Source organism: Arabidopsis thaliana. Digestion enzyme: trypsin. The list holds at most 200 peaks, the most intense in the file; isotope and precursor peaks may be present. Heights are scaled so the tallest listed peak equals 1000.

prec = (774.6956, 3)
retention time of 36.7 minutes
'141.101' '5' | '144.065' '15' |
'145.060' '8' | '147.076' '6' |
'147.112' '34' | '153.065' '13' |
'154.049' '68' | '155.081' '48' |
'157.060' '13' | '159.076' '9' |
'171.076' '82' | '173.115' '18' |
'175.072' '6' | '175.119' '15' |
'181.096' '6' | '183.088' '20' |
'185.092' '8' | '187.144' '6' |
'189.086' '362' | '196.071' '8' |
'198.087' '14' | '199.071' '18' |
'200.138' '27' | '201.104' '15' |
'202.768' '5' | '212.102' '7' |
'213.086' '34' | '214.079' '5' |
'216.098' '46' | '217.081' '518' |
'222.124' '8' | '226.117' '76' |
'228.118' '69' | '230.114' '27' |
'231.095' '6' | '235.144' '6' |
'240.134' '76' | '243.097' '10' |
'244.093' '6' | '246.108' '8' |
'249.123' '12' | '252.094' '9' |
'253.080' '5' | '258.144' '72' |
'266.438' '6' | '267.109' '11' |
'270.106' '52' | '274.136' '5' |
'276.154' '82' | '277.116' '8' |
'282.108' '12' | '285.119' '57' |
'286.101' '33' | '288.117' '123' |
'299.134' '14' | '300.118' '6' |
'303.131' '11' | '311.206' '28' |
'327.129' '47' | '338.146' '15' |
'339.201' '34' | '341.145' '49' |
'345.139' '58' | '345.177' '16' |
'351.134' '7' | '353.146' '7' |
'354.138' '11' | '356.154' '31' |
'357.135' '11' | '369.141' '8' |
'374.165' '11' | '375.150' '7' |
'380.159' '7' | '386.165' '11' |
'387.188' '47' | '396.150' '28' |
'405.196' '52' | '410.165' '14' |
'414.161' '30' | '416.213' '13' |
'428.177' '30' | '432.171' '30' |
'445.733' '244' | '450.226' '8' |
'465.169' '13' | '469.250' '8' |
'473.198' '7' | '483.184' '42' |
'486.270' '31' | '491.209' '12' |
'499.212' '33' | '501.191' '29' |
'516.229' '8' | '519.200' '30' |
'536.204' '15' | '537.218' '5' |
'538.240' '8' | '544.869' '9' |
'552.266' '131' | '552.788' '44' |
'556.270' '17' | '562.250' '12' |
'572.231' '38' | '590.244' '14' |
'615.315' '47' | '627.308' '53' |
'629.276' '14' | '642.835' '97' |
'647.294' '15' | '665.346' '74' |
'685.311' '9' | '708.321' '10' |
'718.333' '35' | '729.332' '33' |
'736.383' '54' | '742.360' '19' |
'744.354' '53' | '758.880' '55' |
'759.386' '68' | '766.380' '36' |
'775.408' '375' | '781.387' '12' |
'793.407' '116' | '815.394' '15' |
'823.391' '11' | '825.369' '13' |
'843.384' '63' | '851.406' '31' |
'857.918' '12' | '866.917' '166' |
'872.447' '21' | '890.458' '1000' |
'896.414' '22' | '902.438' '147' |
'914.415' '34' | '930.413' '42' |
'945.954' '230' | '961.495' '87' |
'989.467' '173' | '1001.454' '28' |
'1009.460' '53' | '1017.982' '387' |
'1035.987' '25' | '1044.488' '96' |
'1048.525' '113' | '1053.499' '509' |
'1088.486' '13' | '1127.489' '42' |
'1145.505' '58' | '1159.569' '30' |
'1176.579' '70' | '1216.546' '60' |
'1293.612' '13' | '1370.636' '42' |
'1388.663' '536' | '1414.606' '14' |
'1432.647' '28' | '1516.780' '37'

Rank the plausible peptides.
SEAGSSASEKPDQSAPGALFEEK
Probability: 0.99

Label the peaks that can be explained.
145.060 = int. GS, 147.076 = int. SS-CO, 147.112 = y1, 155.081 = int. PG, 157.060 = int. SS-H2O, 159.076 = int. SA, 175.072 = int. SS, 185.092 = int. PD-CO, 189.086 = a2, 198.087 = int. QS-H2O, 199.071 = b2-H2O, 213.086 = int. PD, 216.098 = int. QS, 217.081 = b2, 226.117 = int. APG, 244.093 = int. DQ, 246.108 = int. SSA, 249.123 = int. FE-CO, 258.144 = y2-H2O, 270.106 = b3-H2O, 276.154 = y2, 277.116 = int. FE, 288.117 = b3, 303.131 = int. AGSS, 327.129 = b4-H2O, 339.201 = int. PGAL, 341.145 = int. PDQ, 345.139 = b4, 345.177 = int. SEK, 375.150 = int. SASE, 387.188 = y3-H2O, 405.196 = y3, 414.161 = b5-H2O, 416.213 = int. ASEK, 428.177 = int. PDQS, 432.171 = b5, 445.733 = y8 2+, 486.270 = int. PGALF, 491.209 = a6, 499.212 = int. PDQSA, 501.191 = b6-H2O, 516.229 = b11 2+, 519.200 = b6, 552.266 = y4, 572.231 = b7-H2O, 590.244 = b7, 615.315 = int. PGALFE, 665.346 = y5, 736.383 = y6, 758.880 = y14 2+, 759.386 = y14 2+ M+1, 793.407 = y7, 857.918 = y16-H2O 2+, 866.917 = y16 2+, 872.447 = y8-H2O, 890.458 = y8, 902.438 = y17 2+, 945.954 = y18 2+, 961.495 = y9, 989.467 = y19 2+, 1009.460 = y20-NH3 2+, 1017.982 = y20 2+, 1044.488 = y21-H2O 2+, 1048.525 = y10, 1053.499 = y21 2+, 1088.486 = b22 2+, 1159.569 = y11-NH3, 1176.579 = y11, 1388.663 = y13, 1414.606 = b15-H2O

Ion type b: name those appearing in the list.
b2, b3, b4, b5, b6, b7, b11 and b22.

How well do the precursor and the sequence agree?
We calculate m/z 774.6959, so the error is -0.4 ppm.